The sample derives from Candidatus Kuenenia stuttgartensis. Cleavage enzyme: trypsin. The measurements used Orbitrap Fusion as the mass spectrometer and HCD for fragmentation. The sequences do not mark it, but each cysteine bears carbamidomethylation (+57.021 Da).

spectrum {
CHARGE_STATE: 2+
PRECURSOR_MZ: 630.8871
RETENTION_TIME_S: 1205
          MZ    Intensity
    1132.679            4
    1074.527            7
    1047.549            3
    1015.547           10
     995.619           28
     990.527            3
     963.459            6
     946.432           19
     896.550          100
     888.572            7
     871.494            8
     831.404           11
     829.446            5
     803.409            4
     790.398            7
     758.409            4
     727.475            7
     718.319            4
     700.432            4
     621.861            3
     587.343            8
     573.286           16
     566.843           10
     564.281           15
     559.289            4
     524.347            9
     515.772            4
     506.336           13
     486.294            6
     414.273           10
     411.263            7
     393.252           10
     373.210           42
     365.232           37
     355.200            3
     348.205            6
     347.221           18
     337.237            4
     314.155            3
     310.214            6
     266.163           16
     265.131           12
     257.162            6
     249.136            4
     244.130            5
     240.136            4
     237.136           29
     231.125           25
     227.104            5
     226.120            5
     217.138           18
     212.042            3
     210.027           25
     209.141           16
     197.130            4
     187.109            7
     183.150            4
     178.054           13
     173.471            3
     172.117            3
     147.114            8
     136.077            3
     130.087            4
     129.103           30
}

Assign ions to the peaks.
ion	m/z
y1 +K	147.114
y3 +PE	373.210
y4 +L	486.294
y5 +T	587.343
y6 +I	700.432
y8 +PV	896.550
y9 +V	995.619
y10 +H	1132.679
y10(2+)	566.843
b2 +KH	266.163
b3 +V	365.232
b8	888.572
y1-H2O	129.103
y1-NH3	130.087
y3-H2O	355.200
b2-NH3	249.136
b3-H2O	347.221
b3-NH3	348.205
a3	337.237
internal VP	197.130
internal HV-CO	209.141
internal PE	227.104
internal HV	237.136
internal PVI	310.214
internal PVIT	411.263
internal PVITL	524.347

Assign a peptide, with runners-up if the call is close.
1. KHVPVITLPEK 99%

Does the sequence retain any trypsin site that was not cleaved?
Missed cleavage count: 1; located after K1.

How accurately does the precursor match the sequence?
m/z (calc) = 630.8874; error = -0.4 ppm.

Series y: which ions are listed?
y1, y3, y4, y5, y6, y8, y9 and y10.

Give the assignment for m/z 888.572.
m/z 888.572 is b8: the first 8 residues (KHVPVITL), charge 1+.